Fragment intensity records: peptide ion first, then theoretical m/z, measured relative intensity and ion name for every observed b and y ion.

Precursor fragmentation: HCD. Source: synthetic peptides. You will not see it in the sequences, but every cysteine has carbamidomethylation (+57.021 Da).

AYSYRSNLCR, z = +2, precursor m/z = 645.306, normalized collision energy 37
BEGIN PEAKS
(175.119, 100) (y1+)
(235.108, 57) (b2+)
(322.140, 21) (b3+)
(335.150, 14) (y2+)
(403.208, 9) (y6++)
(448.234, 10) (y3+)
(484.740, 17) (y7++)
(528.256, 10) (y8++)
(562.277, 19) (y4+)
(641.304, 21) (b5+)
(649.309, 74) (y5+)
(842.379, 29) (b7+)
(955.463, 29) (b8+)
(1115.494, 13) (b9+)
END PEAKS

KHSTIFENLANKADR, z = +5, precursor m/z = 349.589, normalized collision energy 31
BEGIN PEAKS
(175.119, 77) (y1+)
(177.100, 6) (b3++)
(245.143, 13) (y4++)
(266.161, 18) (b2+)
(284.166, 9) (b5++)
(290.146, 28) (y2+)
(302.164, 55) (y5++)
(337.683, 78) (y6++)
(357.700, 5) (b6++)
(361.183, 100) (y3+)
(394.225, 15) (y7++)
(422.222, 6) (b7++)
(451.246, 4) (y8++)
(454.241, 23) (b4+)
(479.243, 6) (b8++)
(489.278, 56) (y4+)
(567.325, 19) (b5+)
(603.321, 28) (y5+)
(674.358, 12) (y6+)
(696.367, 5) (y12++)
(714.393, 5) (b6+)
END PEAKS

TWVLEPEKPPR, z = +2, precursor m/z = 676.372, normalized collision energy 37
BEGIN PEAKS
(175.119, 10) (y1+)
(272.172, 3) (y2+)
(288.134, 95) (b2+)
(362.211, 11) (y6++)
(369.224, 27) (y3+)
(387.203, 29) (b3+)
(426.732, 1) (y7++)
(483.274, 1) (y8++)
(497.319, 31) (y4+)
(500.287, 2) (b4+)
(532.809, 3) (y9++)
(625.848, 1) (y10++)
(626.362, 5) (y5+)
(723.415, 100) (y6+)
(852.457, 25) (y7+)
(965.541, 47) (y8+)
(1064.610, 37) (y9+)
END PEAKS